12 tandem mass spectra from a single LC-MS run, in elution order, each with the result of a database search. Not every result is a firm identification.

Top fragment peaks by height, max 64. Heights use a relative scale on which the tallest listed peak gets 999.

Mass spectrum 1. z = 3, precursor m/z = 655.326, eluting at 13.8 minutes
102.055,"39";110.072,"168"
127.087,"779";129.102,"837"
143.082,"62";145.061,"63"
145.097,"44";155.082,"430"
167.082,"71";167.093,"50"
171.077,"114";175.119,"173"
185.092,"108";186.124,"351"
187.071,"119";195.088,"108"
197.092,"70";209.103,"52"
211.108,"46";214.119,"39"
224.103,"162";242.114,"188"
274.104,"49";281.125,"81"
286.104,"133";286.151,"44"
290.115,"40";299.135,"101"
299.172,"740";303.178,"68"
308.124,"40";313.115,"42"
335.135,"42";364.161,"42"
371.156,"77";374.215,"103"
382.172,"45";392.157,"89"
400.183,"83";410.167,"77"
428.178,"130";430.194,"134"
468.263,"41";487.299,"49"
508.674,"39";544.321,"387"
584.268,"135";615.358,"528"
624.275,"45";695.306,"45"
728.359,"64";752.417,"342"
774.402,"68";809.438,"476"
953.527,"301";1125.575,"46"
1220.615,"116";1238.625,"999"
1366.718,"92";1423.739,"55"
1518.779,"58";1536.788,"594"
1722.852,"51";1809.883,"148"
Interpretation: unidentified

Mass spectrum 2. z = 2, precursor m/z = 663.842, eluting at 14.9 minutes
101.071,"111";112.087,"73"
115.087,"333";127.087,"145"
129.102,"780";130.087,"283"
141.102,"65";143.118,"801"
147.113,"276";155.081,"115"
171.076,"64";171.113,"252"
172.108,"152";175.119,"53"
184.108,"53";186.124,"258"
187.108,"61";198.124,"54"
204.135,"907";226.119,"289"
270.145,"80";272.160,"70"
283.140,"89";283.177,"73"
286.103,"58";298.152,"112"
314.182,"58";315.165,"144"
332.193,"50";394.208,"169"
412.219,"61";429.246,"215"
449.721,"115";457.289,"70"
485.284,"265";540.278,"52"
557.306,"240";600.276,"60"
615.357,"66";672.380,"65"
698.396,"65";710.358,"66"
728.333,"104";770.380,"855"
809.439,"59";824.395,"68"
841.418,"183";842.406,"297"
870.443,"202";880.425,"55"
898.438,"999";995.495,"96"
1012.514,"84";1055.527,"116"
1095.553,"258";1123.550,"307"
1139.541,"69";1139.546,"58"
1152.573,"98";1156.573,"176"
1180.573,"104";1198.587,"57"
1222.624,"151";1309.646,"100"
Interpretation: GLTGRP[Oxidation]GDAGPQGK
P(correct): 0.70
Lower-ranked matches: something else (prob. 0.30)
Annotated peaks: 147.113 = y(1) | 204.135 = y(2) | 332.193 = y(3) | 429.246 = y(4) | 557.306 = y(6) | 842.406 = y(9) | 1055.527 = y(11) | 1156.573 = y(12) | 171.113 = b(2) | 272.160 = b(3) | 485.284 = b(5) | 770.380 = b(8) | 841.418 = b(9) | 898.438 = b(10) | 449.721 = b(10)++ | 995.495 = b(11) | 1123.550 = b(12) | 1180.573 = b(13) | 129.102 = y(1)-H2O | 130.087 = y(1)-NH3 | 186.124 = y(2)-H2O | 187.108 = y(2)-NH3 | 314.182 = y(3)-H2O | 315.165 = y(3)-NH3 | 412.219 = y(4)-NH3 | 540.278 = y(6)-NH3 | 1139.546 = y(12)-NH3 | 824.395 = b(9)-NH3 | 880.425 = b(10)-H2O | 143.118 = a(2) | 457.289 = a(5) | 870.443 = a(10) | 1095.553 = a(12) | 1152.573 = a(13) | 127.087 = int. GP-CO | 155.081 = int. GP | 171.076 = int. P[Oxidation]G | 198.124 = int. PQ-CO | 226.119 = int. PQ | 283.140 = int. GPQ | 286.103 = int. P[Oxidation]GD | 101.071 = Imm-Q | 112.087 = Imm-R-NH3

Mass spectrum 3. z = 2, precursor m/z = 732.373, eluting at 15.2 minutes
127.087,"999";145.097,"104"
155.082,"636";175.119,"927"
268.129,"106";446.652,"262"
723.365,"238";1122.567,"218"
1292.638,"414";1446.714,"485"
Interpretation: GPP[Oxidation]GPP[Oxidation]GRP[Oxidation]GNSGIR
P(correct): 0.35
Lower-ranked matches: something else (prob. 0.65)
Annotated peaks: 175.119 = y(1) | 155.082 = b(2) | 268.129 = b(3) | 1122.567 = y(11)-NH3 | 1292.638 = y(13)-NH3 | 127.087 = a(2) | 723.365 = prec-H2O++

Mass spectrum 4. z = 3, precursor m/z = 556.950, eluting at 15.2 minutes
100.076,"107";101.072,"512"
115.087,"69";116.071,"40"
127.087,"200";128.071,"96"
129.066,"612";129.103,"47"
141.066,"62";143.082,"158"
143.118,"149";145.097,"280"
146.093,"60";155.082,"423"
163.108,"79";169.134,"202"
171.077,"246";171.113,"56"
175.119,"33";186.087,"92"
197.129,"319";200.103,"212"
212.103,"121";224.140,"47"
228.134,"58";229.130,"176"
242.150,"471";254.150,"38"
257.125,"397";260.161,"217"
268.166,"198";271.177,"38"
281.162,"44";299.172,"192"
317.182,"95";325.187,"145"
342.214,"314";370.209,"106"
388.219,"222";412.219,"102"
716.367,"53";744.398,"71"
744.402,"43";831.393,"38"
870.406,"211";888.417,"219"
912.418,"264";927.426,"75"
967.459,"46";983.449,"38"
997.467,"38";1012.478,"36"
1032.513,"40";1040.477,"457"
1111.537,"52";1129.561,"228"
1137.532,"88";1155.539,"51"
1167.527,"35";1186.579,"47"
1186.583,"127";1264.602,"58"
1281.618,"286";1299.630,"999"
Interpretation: GAAGLP[Oxidation]GP[Oxidation]KGDRGDAGP[Oxidation]K
P(correct): 0.75
Lower-ranked matches: something else (prob. 0.25)
Annotated peaks: 260.161 = y(2) | 317.182 = y(3) | 388.219 = y(4) | 716.367 = y(7) | 831.393 = y(8) | 888.417 = y(9) | 1129.561 = y(11) | 1186.583 = y(12) | 1299.630 = y(13) | 129.066 = b(2) | 200.103 = b(3) | 257.125 = b(4) | 370.209 = b(5) | 1281.618 = b(14) | 129.103 = y(1)-H2O | 242.150 = y(2)-H2O | 299.172 = y(3)-H2O | 870.406 = y(9)-H2O | 1264.602 = b(14)-NH3 | 101.072 = a(2) | 229.130 = a(4) | 342.214 = a(5) | 115.087 = int. AA-CO | 143.082 = int. AA | 143.118 = int. GL-CO | 171.077 = int. P[Oxidation]G | 171.113 = int. GL | 412.219 = int. P[Oxidation]GP[Oxidation]K

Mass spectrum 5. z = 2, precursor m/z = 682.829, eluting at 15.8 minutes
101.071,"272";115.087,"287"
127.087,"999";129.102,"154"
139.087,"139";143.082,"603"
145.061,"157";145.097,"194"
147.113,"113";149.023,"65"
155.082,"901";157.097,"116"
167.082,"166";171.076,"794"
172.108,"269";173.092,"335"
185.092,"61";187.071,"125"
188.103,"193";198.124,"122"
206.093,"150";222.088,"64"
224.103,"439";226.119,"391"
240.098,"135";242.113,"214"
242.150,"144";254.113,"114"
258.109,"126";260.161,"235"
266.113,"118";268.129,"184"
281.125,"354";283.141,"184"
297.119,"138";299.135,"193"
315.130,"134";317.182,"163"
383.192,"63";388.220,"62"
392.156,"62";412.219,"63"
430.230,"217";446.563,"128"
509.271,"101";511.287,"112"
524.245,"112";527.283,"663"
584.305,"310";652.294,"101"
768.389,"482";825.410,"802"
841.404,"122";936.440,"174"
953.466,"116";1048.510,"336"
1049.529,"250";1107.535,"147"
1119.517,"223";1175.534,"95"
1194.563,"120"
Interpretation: GP[Oxidation]SGPQGPSGPP[Oxidation]GP[Oxidation]K
P(correct): 0.70
Lower-ranked matches: something else (prob. 0.30)
Annotated peaks: 147.113 = y(1) | 260.161 = y(2) | 317.182 = y(3) | 430.230 = y(4) | 527.283 = y(5) | 584.305 = y(6) | 768.389 = y(8) | 825.410 = y(9) | 953.466 = y(10) | 1107.535 = y(12) | 171.076 = b(2) | 258.109 = b(3) | 315.130 = b(4) | 129.102 = y(1)-H2O | 242.150 = y(2)-H2O | 412.219 = y(4)-H2O | 936.440 = y(10)-NH3 | 240.098 = b(3)-H2O | 297.119 = b(4)-H2O | 143.082 = a(2) | 224.103 = int. SGP-H2O | 242.113 = int. SGP | 268.129 = int. GPP[Oxidation] | 283.141 = int. GPQ | 299.135 = int. GPSG | 524.245 = int. PQGPSG | 101.071 = Imm-Q

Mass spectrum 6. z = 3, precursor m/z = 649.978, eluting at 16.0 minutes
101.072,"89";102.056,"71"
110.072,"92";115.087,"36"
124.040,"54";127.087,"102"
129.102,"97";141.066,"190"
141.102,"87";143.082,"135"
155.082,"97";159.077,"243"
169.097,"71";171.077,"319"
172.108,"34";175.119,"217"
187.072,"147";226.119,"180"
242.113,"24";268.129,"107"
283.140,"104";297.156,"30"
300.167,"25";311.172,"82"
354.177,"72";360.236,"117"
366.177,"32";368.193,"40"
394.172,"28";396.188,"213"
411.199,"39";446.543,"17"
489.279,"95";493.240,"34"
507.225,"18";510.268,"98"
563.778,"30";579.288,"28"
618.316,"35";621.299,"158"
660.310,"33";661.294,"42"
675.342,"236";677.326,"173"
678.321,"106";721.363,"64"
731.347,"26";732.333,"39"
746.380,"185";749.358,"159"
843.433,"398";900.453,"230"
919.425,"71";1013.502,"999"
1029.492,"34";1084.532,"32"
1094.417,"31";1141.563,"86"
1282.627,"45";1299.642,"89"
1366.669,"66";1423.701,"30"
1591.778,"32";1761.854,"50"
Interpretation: GEP[Oxidation]GPAGPQGAP[Oxidation]GPAGEEGKR
P(correct): 0.70
Lower-ranked matches: something else (prob. 0.30)
Annotated peaks: 175.119 = y(1) | 360.236 = y(3) | 489.279 = y(4) | 618.316 = y(5) | 675.342 = y(6) | 746.380 = y(7) | 843.433 = y(8) | 900.453 = y(9) | 1013.502 = y(10) | 1084.532 = y(11) | 1141.563 = y(12) | 1366.669 = y(14) | 1423.701 = y(15) | 1591.778 = y(17) | 1761.854 = y(19) | 187.072 = b(2) | 172.108 = y(3)-NH3++ | 507.225 = b(6)-H2O | 661.294 = b(8)-H2O | 159.077 = a(2) | 127.087 = int. GP-CO | 141.102 = int. PA-CO | 143.082 = int. P[Oxidation]G-CO | 155.082 = int. GP | 169.097 = int. PA | 171.077 = int. P[Oxidation]G | 226.119 = int. PQ | 242.113 = int. GAP[Oxidation] | 268.129 = int. P[Oxidation]GP | 283.140 = int. GPQ | 354.177 = int. AGPQ | 396.188 = int. P[Oxidation]GPAG | 493.240 = int. P[Oxidation]GPAGP | 101.072 = Imm-Q | 102.056 = Imm-E

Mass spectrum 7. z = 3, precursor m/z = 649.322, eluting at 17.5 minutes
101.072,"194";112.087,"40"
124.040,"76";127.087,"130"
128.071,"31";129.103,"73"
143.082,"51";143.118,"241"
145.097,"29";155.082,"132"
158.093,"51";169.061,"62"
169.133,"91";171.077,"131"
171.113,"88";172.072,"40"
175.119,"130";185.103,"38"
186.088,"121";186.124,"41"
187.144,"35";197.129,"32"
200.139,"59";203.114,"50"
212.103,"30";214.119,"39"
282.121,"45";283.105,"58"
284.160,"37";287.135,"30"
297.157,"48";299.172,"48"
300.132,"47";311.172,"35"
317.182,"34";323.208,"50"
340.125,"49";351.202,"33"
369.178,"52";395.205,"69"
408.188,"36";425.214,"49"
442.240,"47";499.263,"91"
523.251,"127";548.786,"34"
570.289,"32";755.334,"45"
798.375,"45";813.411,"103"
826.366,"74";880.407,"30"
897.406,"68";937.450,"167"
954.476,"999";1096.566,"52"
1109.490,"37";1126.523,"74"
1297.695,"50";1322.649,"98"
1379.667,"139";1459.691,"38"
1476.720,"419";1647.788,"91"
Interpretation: GIQGNPGPVGDP[Oxidation]GERGPP[Oxidation]GR
P(correct): 0.70
Lower-ranked matches: something else (prob. 0.30)
Annotated peaks: 175.119 = y(1) | 442.240 = y(4) | 499.263 = y(5) | 954.476 = y(9) | 1126.523 = y(11) | 1322.649 = y(13) | 1379.667 = y(14) | 1476.720 = y(15) | 1647.788 = y(17) | 171.113 = b(2) | 299.172 = b(3) | 158.093 = y(1)-NH3 | 425.214 = y(4)-NH3 | 937.450 = y(9)-NH3 | 1109.490 = y(11)-NH3 | 1459.691 = y(15)-NH3 | 143.118 = a(2) | 127.087 = int. PG-CO | 143.082 = int. P[Oxidation]G-CO | 155.082 = int. PG | 169.133 = int. PV-CO | 171.077 = int. P[Oxidation]G | 172.072 = int. GN | 186.088 = int. QG | 197.129 = int. PV | 212.103 = int. NP | 300.132 = int. QGN | 311.172 = int. GPVG | 351.202 = int. PGPV | 369.178 = int. PVGD | 523.251 = int. PGPVGD | 101.072 = Imm-Q | 112.087 = Imm-R-NH3

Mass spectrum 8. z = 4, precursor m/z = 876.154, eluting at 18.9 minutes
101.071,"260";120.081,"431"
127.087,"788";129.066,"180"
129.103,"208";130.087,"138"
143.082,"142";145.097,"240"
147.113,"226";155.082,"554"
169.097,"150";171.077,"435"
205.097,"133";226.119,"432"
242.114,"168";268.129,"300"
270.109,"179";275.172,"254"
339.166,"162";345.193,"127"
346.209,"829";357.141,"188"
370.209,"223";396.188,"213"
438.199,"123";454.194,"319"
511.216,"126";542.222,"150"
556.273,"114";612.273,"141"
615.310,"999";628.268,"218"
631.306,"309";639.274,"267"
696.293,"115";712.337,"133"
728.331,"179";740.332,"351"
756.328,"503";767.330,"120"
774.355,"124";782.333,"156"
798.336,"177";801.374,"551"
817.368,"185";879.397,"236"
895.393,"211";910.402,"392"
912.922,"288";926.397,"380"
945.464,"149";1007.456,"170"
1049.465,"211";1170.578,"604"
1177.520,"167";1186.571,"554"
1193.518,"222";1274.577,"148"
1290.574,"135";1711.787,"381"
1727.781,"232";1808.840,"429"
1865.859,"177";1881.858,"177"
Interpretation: GAP[Oxidation]GDRGEPGPP[Oxidation]GPAGFAGPP[Oxidation]GADGQP[Oxidation]GAKGEP[Oxidation]GDAGAK
P(correct): 0.20
Lower-ranked matches: GAPGDRGEP[Oxidation]GPP[Oxidation]GPAGFAGPP[Oxidation]GADGQP[Oxidation]GAKGEP[Oxidation]GDAGAK (prob. 0.10); something else (prob. 0.70)
Same sequence; the site is what is uncertain.
Annotated peaks (top candidate): 147.113 = y(1) | 275.172 = y(3) | 346.209 = y(4) | 631.306 = y(7) | 817.368 = y(9) | 945.464 = y(10) | 1186.571 = y(13) | 1727.781 = y(19) | 912.922 = y(20)++ | 1881.858 = y(21) | 129.066 = b(2) | 242.114 = b(3) | 756.328 = b(8) | 910.402 = b(10) | 1007.456 = b(11) | 1177.520 = b(13) | 1274.577 = b(14) | 129.103 = y(1)-H2O | 130.087 = y(1)-NH3 | 879.397 = b(20)-NH3++ | 101.071 = a(2) | 728.331 = a(8) | 226.119 = int. GPA | 268.129 = int. GPP[Oxidation] | 339.166 = int. P[Oxidation]GPA | 357.141 = int. AP[Oxidation]GD | 370.209 = int. P[Oxidation]GAK | 396.188 = int. P[Oxidation]GPAG | 454.194 = int. PP[Oxidation]GAD | 511.216 = int. PP[Oxidation]GADG | 542.222 = int. P[Oxidation]GADGQ | 556.273 = int. P[Oxidation]GAKGE | 628.268 = int. P[Oxidation]GDRGE | 120.081 = Imm-F

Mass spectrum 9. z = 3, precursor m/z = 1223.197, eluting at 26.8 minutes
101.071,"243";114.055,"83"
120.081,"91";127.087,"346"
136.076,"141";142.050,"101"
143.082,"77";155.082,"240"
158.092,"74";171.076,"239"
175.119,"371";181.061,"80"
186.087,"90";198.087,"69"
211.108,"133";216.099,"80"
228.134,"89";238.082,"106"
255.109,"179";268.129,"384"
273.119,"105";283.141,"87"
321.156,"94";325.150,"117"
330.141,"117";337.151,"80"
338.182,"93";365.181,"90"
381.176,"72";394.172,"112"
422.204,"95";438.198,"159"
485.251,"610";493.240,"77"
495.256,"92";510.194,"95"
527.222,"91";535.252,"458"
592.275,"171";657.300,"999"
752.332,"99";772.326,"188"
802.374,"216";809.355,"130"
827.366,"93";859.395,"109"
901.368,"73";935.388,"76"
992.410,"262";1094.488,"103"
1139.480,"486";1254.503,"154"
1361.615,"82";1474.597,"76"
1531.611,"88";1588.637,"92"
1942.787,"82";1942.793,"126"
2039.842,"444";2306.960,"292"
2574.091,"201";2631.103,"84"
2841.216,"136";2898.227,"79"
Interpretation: GSQGSQGPAGPP[Oxidation]GPP[Oxidation]GPP[Oxidation]GPP[Oxidation]GPSGGGYDFGYDGDFYR
P(correct): 0.55
Lower-ranked matches: something else (prob. 0.45)
Annotated peaks: 175.119 = y(1) | 338.182 = y(2) | 485.251 = y(3) | 657.300 = y(5) | 772.326 = y(6) | 935.388 = y(7) | 992.410 = y(8) | 1139.480 = y(9) | 1254.503 = y(10) | 1474.597 = y(12) | 1531.611 = y(13) | 1588.637 = y(14) | 1942.787 = y(18) | 2039.842 = y(19) | 2306.960 = y(22) | 2574.091 = y(25) | 2631.103 = y(26) | 2841.216 = y(28) | 2898.227 = y(29) | 273.119 = b(3) | 330.141 = b(4) | 827.366 = b(10) | 1094.488 = b(13) | 1361.615 = b(16) | 158.092 = y(1)-NH3 | 321.156 = y(2)-NH3 | 255.109 = b(3)-H2O | 527.222 = b(6)-H2O | 752.332 = b(9)-H2O | 809.355 = b(10)-H2O | 127.087 = int. GP-CO | 143.082 = int. P[Oxidation]G-CO | 155.082 = int. GP | 171.076 = int. P[Oxidation]G | 186.087 = int. QG | 198.087 = int. SQ-H2O | 211.108 = int. PP[Oxidation] | 216.099 = int. SQ | 268.129 = int. GPP[Oxidation] | 283.141 = int. QGP | 325.150 = int. GPP[Oxidation]G | 365.181 = int. PP[Oxidation]GP | 381.176 = int. P[Oxidation]GPP[Oxidation] | 438.198 = int. P[Oxidation]GPP[Oxidation]G | 493.240 = int. PAGPP[Oxidation]G | 535.252 = int. PP[Oxidation]GPP[Oxidation]G | 101.071 = Imm-Q | 120.081 = Imm-F | 136.076 = Imm-Y

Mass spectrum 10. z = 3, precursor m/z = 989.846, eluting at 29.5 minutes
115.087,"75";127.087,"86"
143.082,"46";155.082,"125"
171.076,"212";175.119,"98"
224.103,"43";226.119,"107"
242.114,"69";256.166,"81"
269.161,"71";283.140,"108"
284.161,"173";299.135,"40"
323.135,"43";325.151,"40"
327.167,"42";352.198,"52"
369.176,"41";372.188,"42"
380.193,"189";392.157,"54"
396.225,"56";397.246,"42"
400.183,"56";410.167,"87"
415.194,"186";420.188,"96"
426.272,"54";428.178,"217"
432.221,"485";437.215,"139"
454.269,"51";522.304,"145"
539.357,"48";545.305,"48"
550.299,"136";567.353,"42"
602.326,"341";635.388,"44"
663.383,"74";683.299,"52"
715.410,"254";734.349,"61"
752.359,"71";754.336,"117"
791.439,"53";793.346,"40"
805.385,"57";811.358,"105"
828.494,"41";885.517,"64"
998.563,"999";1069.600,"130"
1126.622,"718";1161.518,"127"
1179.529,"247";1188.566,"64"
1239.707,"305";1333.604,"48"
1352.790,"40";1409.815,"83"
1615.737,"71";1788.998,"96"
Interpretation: GPSGEPGTAGPP[Oxidation]GTPGPQGLLGAP[Oxidation]GILGLP[Oxidation]GSR
P(correct): 0.65
Lower-ranked matches: something else (prob. 0.35)
Annotated peaks: 175.119 = y(1) | 432.221 = y(4) | 545.305 = y(5) | 602.326 = y(6) | 715.410 = y(7) | 828.494 = y(8) | 885.517 = y(9) | 998.563 = y(10) | 1069.600 = y(11) | 1126.622 = y(12) | 1239.707 = y(13) | 1352.790 = y(14) | 1409.815 = y(15) | 1788.998 = y(19) | 155.082 = b(2) | 242.114 = b(3) | 299.135 = b(4) | 428.178 = b(5) | 683.299 = b(8) | 754.336 = b(9) | 811.358 = b(10) | 1179.529 = b(14) | 1333.604 = b(16) | 1615.737 = b(19) | 415.194 = y(4)-NH3 | 224.103 = b(3)-H2O | 410.167 = b(5)-H2O | 793.346 = b(10)-H2O | 1161.518 = b(14)-H2O | 127.087 = a(2) | 400.183 = a(5) | 143.082 = int. P[Oxidation]G-CO | 171.076 = int. P[Oxidation]G | 226.119 = int. PQ | 283.140 = int. GPQ | 284.161 = int. P[Oxidation]GI | 325.151 = int. GPP[Oxidation]G | 327.167 = int. PGTA | 369.176 = int. PP[Oxidation]GT | 380.193 = int. PGPQ | 396.225 = int. PQGL | 397.246 = int. P[Oxidation]GIL | 437.215 = int. PGPQG | 454.269 = int. P[Oxidation]GILG | 550.299 = int. PGPQGL | 567.353 = int. P[Oxidation]GILGL

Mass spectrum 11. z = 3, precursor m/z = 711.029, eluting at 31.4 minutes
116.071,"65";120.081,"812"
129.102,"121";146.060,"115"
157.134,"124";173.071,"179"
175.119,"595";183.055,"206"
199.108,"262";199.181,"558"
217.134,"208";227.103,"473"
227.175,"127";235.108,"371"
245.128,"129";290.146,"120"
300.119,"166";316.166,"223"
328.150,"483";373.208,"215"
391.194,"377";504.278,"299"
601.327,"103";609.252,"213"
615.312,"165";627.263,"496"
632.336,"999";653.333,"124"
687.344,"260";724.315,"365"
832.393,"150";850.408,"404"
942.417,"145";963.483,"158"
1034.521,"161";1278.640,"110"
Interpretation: LLPETPSDPFAIW[Dioxidation]QITDR
P(correct): 0.90
Modifications: dioxidation on W13
Molecular formula: C97H147N23O31
Share of listed intensity explained: 74%
Protein: Collagen alpha-1(XII) chain (COL12A1, A0A3Q2HPX3)
Position in protein: 2587-2604
Protein's organism: Equus caballus
Stretches of unproven order: P3-D8, P9-F10
Annotated peaks: 175.119 = y(1) | 290.146 = y(2) | 391.194 = y(3) | 504.278 = y(4) | 632.336 = y(5) | 850.408 = y(6) | 963.483 = y(7) | 1034.521 = y(8) | 1278.640 = y(10) | 227.175 = b(2) | 615.312 = y(5)-NH3 | 832.393 = y(6)-H2O | 199.181 = a(2) | 199.108 = int. TP | 217.134 = int. PF-CO | 227.103 = int. PE | 245.128 = int. PF | 300.119 = int. PSD | 316.166 = int. PFA | 328.150 = int. PET | 627.263 = int. PETPSD | 120.081 = Imm-F

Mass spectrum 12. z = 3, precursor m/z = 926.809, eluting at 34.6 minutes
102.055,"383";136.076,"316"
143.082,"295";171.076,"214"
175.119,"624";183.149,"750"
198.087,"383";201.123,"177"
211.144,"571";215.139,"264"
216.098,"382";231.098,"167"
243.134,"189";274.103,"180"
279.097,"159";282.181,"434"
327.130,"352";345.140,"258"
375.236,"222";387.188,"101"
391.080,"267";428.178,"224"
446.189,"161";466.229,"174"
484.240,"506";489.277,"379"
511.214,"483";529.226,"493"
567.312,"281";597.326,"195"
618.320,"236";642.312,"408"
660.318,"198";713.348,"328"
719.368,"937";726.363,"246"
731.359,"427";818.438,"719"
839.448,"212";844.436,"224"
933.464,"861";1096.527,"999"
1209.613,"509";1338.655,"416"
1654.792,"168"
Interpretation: [Carbamidomethyl]-GTETTLALPIASDLELYDVTENSLR
P(correct): 0.75
Lower-ranked matches: something else (prob. 0.25)
Annotated peaks: 175.119 = y(1) | 375.236 = y(3) | 489.277 = y(4) | 618.320 = y(5) | 719.368 = y(6) | 818.438 = y(7) | 933.464 = y(8) | 1096.527 = y(9) | 1209.613 = y(10) | 1338.655 = y(11) | 216.098 = b(2) | 345.140 = b(3) | 446.189 = b(4) | 660.318 = b(6) | 731.359 = b(7) | 844.436 = b(8) | 198.087 = b(2)-H2O | 327.130 = b(3)-H2O | 428.178 = b(4)-H2O | 529.226 = b(5)-H2O | 642.312 = b(6)-H2O | 713.348 = b(7)-H2O | 183.149 = int. LP-CO | 201.123 = int. VT | 211.144 = int. LP | 215.139 = int. TL | 231.098 = int. TE | 243.134 = int. LE | 274.103 = int. ASD | 279.097 = int. YD | 282.181 = int. ALP | 387.188 = int. IASD | 484.240 = int. PIASD | 597.326 = int. PIASDL | 102.055 = Imm-E | 136.076 = Imm-Y

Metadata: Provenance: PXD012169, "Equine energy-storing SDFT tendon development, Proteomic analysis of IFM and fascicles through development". Organism: Equus caballus. Recorded for this sample: material: superficial digital flexor tendon fascicles; time: foetus (6-9 months gestation). Digestion was done with trypsin. The peptides were measured on Q Exactive.